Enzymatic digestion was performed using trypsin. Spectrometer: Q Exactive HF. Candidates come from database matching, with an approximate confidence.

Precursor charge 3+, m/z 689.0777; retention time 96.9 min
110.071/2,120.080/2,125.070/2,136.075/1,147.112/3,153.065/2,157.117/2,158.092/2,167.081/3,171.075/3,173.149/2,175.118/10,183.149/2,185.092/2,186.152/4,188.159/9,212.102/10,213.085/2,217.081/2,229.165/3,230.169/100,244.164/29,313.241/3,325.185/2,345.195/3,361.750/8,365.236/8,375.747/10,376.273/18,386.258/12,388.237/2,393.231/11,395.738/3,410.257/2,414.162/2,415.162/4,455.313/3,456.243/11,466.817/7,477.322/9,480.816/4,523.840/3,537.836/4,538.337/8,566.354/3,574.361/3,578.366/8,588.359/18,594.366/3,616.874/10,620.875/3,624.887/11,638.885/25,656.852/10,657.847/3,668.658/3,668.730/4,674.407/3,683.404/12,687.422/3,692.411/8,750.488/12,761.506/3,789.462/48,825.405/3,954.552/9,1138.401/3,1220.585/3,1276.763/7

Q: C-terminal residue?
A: The residue is lysine (K).

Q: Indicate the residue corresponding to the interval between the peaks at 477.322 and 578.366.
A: Between the peaks lies a gap of 101.044, matching threonine (T), for which the residue mass is 101.048.

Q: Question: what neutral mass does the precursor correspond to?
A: 2064.211 Da, calculated as (m/z − 1.00728) × 3.

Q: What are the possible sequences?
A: (+229.16)-YK(+229.16)PLNTTPNTTK(+229.16)
Estimated confidence: 0.99
Lower-ranked matches: none found

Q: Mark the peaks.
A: [(136.075, "immonium Y"), (230.169, "intact tag"), (325.185, "int PLN"), (365.236, "a1"), (375.747, "b2 2+"), (376.273, "y1"), (393.231, "b1"), (477.322, "y2"), (480.816, "b4 2+"), (537.836, "b5 2+"), (578.366, "y3"), (588.359, "b6 2+"), (638.885, "b7 2+"), (674.407, "y4-H2O"), (683.404, "prec-NH3 3+"), (692.411, "y4"), (750.488, "b2"), (789.462, "y5"), (1276.763, "b7")]

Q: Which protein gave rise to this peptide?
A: Serine/threonine-protein phosphatase 1 regulatory subunit 10 (Ppp1r10, O55000, Rattus norvegicus), residues 263 to 274.

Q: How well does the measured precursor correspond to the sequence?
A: Theoretical m/z = 689.0802, thus error = -3.6 ppm.

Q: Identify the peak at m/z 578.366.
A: What appears at m/z 578.366 is y3, namely the last 3 residues (TTK), charge 1+.

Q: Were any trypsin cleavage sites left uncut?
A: Missed sites: 0.